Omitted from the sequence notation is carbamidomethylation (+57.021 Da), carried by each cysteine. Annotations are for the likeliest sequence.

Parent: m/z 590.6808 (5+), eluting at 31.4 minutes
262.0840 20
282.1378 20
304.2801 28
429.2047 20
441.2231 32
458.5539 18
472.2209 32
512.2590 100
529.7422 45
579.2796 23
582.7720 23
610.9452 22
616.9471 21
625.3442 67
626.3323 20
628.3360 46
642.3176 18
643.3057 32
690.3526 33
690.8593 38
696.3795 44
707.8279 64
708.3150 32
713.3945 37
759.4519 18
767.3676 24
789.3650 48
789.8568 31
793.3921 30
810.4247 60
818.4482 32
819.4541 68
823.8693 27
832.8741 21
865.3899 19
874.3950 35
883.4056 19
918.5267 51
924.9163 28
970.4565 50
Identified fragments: 441.22 = y3 +HER, 512.26 = y4 +A, 625.34 = y5 +L, 696.38 = y6 +A, 810.42 = y7 +N, 970.46 = y8 +C, 767.37 = y20^3+, 282.14 = b5^2+, 529.74 = b10^2+, 579.28 = b11^2+ +V, 643.31 = b12^2+ +Q, 429.20 = b12^3+, 707.83 = b13^2+ +E, 472.22 = b13^3+, 789.37 = b14^2+ +Y, 832.87 = b15^2+ +S, 883.41 = b16^2+ +T, 793.39 = y7-NH3, 823.87 = b15-H2O^2+, 874.40 = b16-H2O^2+, 924.92 = b17-H2O^2+
Proposed peptides: {"HRGPDSN[Deamidated]GVHVQEYSTTLCNALAHER": "fairly high, 90%"}
Mods: deamidation on N7 | Theoretical neutral mass: 2948.3584 Da | Precursor mass error: +3.1 ppm | Matched intensity: 59% | Bonds covered: 15 of 25 | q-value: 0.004 | Organism: Toxoplasma gondii | Measured neutral mass: 2948.368 Da | Residues whose order the peaks leave open: H1-D5, N7-H10, T17-L18, H24-R26

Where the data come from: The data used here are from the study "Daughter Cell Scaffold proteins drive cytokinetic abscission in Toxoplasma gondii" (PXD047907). This one is from Toxoplasma gondii GT1. Sample details: material: tachyzoites. Enzyme: trypsin. The mass spectrometer used for acquisition was Q Exactive.